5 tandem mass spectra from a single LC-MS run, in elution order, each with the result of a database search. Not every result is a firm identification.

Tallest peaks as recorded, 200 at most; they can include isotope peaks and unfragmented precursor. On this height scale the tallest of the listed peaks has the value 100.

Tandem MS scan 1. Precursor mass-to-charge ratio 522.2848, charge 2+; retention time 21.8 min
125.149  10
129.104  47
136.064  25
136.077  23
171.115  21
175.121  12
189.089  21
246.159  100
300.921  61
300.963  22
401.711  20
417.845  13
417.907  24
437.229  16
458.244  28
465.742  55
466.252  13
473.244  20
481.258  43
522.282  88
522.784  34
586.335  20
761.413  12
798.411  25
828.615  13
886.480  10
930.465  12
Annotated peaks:
- y1 +R, 175.121
- y2 +A, 246.159
- y4 +PD, 458.244
- y5 +K, 586.335
- y7^2 +TD, 401.711
- y8^2 +A, 437.229
- y9 +G, 930.465
- y9^2, 465.742
- b2 +IG, 171.115
- b8, 798.411
- prec^2, 522.282
- prec^2 M+1, 522.784
Hits:
#1 IGATDKPDAR, probability 98%
Mass error: +13.7 ppm

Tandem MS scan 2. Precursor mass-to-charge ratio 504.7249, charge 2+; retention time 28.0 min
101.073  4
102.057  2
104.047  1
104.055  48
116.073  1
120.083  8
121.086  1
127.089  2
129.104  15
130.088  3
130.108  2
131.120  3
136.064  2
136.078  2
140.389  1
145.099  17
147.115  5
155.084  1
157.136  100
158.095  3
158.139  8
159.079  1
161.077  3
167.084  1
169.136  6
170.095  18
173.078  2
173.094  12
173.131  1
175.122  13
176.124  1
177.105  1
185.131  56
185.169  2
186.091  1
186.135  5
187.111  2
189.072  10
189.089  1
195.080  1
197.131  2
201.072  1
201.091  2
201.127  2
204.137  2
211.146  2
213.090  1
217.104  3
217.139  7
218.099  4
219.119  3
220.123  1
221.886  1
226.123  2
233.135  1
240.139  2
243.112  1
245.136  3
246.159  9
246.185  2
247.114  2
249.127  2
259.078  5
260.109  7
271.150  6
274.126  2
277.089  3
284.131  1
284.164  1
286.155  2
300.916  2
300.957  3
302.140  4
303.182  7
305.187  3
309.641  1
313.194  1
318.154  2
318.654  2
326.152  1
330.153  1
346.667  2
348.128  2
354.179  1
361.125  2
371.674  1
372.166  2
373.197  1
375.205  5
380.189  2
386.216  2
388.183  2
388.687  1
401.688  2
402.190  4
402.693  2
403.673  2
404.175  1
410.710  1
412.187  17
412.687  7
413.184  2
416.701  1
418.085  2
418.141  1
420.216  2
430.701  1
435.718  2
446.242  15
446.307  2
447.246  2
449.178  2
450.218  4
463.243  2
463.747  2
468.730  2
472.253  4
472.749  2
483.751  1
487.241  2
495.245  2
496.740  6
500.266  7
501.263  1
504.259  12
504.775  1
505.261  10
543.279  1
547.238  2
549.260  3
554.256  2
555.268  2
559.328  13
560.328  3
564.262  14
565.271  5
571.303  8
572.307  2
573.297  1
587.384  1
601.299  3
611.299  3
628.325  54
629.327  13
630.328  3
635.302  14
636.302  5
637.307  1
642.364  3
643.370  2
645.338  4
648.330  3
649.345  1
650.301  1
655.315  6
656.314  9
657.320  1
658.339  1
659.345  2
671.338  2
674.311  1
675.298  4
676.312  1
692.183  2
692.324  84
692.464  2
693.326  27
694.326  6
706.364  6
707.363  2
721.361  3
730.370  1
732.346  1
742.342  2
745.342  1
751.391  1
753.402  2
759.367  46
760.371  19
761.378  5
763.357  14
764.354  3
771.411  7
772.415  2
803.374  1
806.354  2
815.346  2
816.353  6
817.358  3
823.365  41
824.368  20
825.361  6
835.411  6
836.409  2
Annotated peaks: no assignments
Hits: no peptide assigned

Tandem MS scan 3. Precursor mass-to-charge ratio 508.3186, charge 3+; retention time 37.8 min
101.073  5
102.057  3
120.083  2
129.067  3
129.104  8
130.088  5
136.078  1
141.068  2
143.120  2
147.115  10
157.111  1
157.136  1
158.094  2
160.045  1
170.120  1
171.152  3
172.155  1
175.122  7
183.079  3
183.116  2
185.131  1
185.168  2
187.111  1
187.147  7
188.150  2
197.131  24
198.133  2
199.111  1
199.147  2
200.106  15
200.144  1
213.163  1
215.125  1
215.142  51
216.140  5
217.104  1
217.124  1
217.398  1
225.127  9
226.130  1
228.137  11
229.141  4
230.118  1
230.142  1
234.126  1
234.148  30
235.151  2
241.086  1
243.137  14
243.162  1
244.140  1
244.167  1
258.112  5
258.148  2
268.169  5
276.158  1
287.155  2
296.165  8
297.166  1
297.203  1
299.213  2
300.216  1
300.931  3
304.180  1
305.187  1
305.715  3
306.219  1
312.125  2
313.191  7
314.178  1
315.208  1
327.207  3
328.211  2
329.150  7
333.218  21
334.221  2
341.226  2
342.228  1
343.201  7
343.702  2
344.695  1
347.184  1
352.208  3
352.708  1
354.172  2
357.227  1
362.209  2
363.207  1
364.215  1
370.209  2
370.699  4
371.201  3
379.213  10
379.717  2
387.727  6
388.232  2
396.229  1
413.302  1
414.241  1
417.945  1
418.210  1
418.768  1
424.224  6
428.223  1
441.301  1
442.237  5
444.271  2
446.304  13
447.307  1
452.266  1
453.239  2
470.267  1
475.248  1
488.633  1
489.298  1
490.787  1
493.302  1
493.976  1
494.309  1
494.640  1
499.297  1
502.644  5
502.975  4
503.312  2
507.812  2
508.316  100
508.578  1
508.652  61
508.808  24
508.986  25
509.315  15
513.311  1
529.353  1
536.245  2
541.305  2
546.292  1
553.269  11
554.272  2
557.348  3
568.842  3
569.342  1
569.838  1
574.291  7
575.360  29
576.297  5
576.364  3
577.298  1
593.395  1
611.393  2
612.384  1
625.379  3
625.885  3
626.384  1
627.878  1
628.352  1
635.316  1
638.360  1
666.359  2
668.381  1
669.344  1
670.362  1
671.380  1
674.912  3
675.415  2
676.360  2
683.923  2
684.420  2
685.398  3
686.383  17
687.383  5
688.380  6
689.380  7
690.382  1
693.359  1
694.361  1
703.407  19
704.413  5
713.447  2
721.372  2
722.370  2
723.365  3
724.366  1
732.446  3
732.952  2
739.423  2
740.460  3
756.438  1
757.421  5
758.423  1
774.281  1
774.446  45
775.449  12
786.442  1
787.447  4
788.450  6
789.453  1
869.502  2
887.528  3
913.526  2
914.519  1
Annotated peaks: no assignments
Hits: none found

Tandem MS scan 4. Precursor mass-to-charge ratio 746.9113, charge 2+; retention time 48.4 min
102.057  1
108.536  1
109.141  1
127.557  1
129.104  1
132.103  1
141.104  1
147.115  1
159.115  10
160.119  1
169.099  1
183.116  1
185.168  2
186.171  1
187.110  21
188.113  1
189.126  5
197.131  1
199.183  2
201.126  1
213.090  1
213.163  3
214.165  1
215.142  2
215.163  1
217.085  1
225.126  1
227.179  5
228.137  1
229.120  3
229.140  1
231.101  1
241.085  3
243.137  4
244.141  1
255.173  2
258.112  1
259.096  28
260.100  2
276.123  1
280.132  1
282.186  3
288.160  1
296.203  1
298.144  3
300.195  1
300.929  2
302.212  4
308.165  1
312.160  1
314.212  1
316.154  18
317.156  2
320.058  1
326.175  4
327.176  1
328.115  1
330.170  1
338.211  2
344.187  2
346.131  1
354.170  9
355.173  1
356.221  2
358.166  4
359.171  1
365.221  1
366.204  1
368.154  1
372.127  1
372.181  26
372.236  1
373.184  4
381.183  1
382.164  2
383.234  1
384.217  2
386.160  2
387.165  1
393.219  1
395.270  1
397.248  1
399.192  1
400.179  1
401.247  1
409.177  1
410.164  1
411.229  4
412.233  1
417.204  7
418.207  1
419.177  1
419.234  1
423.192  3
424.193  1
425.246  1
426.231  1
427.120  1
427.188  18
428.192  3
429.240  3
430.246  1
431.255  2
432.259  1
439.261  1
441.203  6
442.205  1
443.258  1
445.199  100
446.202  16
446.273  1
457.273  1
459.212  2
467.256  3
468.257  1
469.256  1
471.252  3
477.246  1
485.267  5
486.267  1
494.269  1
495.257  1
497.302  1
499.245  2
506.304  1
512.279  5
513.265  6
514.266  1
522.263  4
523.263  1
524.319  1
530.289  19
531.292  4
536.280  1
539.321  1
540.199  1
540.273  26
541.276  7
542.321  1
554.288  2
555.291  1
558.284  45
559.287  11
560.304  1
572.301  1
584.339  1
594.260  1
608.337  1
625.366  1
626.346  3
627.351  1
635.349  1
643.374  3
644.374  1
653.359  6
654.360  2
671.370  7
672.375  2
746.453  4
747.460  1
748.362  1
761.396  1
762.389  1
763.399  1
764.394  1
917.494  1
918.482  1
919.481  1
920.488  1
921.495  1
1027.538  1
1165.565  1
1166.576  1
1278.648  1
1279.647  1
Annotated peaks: no assignments
Hits: no reliable match

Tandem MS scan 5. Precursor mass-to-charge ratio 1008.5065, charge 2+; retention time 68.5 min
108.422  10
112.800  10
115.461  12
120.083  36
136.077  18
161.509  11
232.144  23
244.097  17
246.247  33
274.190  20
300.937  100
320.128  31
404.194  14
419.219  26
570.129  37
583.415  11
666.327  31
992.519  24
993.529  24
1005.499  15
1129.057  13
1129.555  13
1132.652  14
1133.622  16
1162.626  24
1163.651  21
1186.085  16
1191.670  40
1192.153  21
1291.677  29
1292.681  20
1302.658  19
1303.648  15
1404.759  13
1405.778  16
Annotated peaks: no assignments
Hits: no confident match

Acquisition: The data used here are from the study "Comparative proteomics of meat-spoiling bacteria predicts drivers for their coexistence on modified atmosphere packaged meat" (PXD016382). Experimental condition: material: bacterial cells; medium: meat simulation medium; time: exponential growth phase. Protein digestion was performed with trypsin. Acquired on Q Exactive HF-X with HCD.